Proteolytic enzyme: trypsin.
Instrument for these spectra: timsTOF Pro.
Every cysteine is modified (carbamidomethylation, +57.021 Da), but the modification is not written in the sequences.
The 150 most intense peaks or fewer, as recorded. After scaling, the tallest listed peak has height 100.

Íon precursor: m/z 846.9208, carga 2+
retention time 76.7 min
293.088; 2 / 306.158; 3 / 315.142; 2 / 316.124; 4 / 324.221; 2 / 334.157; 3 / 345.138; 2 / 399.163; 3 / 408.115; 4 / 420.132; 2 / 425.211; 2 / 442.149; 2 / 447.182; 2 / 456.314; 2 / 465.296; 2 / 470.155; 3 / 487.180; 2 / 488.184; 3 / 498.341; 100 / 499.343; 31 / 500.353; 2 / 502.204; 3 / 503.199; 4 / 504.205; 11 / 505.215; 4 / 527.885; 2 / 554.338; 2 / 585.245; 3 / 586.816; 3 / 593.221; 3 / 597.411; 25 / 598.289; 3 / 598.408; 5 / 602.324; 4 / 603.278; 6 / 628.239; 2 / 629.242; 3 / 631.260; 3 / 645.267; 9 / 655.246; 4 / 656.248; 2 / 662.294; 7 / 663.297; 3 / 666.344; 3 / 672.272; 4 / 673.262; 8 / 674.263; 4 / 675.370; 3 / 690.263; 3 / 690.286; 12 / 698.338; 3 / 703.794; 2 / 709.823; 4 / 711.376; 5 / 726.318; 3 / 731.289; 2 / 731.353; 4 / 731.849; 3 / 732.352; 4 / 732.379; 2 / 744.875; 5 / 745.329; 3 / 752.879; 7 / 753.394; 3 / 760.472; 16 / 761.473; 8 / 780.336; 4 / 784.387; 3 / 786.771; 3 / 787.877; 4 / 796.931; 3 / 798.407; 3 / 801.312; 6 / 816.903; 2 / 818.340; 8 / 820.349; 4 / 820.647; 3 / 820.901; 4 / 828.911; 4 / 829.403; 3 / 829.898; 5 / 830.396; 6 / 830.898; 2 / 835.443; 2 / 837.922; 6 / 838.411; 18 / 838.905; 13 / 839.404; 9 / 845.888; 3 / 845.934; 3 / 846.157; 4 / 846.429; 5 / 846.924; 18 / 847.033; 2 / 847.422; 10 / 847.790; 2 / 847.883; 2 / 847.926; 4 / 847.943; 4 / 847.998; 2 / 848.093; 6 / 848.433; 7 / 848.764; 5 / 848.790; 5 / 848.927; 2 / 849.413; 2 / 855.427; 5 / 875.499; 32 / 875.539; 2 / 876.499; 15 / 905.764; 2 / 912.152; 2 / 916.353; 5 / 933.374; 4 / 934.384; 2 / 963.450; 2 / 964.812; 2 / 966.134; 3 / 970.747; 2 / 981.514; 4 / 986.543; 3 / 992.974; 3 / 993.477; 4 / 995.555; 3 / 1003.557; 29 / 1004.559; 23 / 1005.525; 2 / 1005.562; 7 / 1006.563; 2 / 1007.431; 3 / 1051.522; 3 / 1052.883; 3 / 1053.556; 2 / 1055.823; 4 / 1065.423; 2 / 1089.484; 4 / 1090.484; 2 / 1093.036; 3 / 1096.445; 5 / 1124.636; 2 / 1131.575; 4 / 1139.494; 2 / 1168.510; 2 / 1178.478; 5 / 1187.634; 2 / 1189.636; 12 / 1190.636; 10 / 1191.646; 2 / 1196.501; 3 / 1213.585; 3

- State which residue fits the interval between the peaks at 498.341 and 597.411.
  For a gap of 99.070, the match is valine (V), with residue mass 99.068.

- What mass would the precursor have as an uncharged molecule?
  Neutral mass = 2 × (m/z − 1.00728) = 1691.827 Da.

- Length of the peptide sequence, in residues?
  The peptide has 14 residues.

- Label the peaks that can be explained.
  498.341 y4, 597.411 y5, 760.472 y6, 875.499 y7, 1003.557 y8, 1189.636 y9, 752.879 y12^2, 504.205 b5, 690.286 b6, 818.340 b7, 933.374 b8, 1096.445 b9, 986.543 y8-17, 586.816 y9-17^2, 487.180 b5-17, 672.272 b6-18, 673.262 b6-17, 801.312 b7-17, 916.353 b8-17, 1178.478 b10-17, 662.294 a6, 837.922 precursor-18^2, 838.411 precursor-17^2, 846.924 precursor^2, 316.124 SNN internal, 502.204 SNNW internal, 499.343 y4 isotope, 663.297 a6 isotope, 674.263 b6-17 isotope, 761.473 y6 isotope, 847.422 precursor^2 isotope, 847.926 precursor^2 2nd isotope, 876.499 y7 isotope, 934.384 b8 isotope, 1004.559 y8 isotope, 1005.562 y8 2nd isotope, 1006.563 y8 3rd isotope, 1190.636 y9 isotope, 1191.646 y9 2nd isotope

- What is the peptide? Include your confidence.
  STSNNWQDYVPLLR
Confidence: 0.99